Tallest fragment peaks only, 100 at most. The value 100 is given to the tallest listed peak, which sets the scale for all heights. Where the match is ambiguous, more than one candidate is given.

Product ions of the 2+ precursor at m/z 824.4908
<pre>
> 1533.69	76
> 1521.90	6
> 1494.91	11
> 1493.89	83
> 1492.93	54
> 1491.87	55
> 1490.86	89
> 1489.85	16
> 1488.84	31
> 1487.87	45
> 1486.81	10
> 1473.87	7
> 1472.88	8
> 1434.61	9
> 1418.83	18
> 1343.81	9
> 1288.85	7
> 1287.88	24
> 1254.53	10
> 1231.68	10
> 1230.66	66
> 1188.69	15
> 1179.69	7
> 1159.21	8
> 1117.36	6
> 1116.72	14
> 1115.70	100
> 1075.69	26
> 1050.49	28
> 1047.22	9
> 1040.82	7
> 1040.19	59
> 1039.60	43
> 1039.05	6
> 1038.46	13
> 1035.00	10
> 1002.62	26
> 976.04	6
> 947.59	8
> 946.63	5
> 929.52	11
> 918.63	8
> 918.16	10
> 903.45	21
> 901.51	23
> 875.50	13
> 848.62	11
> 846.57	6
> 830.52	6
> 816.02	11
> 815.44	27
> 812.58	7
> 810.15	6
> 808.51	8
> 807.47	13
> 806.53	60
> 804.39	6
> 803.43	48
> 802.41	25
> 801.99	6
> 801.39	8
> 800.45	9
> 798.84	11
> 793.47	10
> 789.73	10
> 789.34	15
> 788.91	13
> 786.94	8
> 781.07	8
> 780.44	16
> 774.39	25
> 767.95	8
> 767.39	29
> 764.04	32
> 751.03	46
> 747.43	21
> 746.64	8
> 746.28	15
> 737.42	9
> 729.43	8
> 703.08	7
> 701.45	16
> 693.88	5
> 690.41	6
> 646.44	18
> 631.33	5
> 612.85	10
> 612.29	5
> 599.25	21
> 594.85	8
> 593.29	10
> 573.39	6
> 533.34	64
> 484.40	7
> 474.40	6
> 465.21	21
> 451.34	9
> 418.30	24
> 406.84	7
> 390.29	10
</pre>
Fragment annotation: 573.39 (y4), 701.45 (y5), 800.45 (y6), 901.51 (y7), 451.34 (y7 2+), 1002.62 (y8), 1115.70 (y9), 1230.66 (y10), 418.30 (b1), 533.34 (b2), 646.44 (b3), 747.43 (b4), 848.62 (b5), 947.59 (b6), 1075.69 (b7), 1188.69 (b8), 1287.88 (b9), 1473.87 (b10), 729.43 (b4-H2O), 830.52 (b5-H2O), 929.52 (b6-H2O), 390.29 (a1), 815.44 (prec-H2O 2+), 1116.72 (y9 13C), 1231.68 (y10 13C), 1288.85 (b9 13C)
Matches:
1. [TMTpro]-LDLTTVQLVWR - almost certain, 99%
Calculated mass: 1646.9680 Da
Mass error: -0.6 ppm
Backbone bonds with an ion: 10 of 10
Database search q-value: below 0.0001
Order taken from the database: none

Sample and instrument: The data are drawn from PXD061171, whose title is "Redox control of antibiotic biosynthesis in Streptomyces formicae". The sample derives from Streptomyces formicae. Recorded for this sample: material: whole-cell biomass; medium: SFM agar; time: 5 days growth. Proteolysis: trypsin. Acquisition details: instrument Orbitrap Eclipse, fragmentation CID. Low-resolution MS/MS; allow 0.5 m/z on fragment masses.